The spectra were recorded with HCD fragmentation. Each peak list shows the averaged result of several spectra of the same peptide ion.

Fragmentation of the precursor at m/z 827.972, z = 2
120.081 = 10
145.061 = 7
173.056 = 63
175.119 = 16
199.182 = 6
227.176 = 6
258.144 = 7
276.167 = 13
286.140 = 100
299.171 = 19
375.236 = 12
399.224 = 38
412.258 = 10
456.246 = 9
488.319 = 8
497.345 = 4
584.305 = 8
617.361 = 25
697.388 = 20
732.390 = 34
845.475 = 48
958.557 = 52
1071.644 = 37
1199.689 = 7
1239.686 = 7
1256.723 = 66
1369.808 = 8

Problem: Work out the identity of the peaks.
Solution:
175.119: y1
276.167: y2
375.236: y3
488.319: y4
617.361: y5
732.390: y6
845.475: y7
958.557: y8
1071.644: y9
1256.723: y11
1369.808: y12
173.056: b1
286.140: b2
399.224: b3
456.246: b4
584.305: b5
697.388: b6
1239.686: y11-NH3
145.061: a1
258.144: a2
199.182: internal LL-CO
227.176: internal LL
299.171: internal LGQ
412.258: internal LLGQ

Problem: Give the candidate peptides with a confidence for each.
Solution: (carb)-ELLGQLLLDEIVTR (99%)

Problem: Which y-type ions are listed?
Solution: y1, y2, y3, y4, y5, y6, y7, y8, y9, y11 and y12.

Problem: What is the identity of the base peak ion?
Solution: Ion b2 is the peak at m/z 286.140: the first 2 residues (EL), charge 1+.

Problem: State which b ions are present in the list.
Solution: b1, b2, b3, b4, b5 and b6.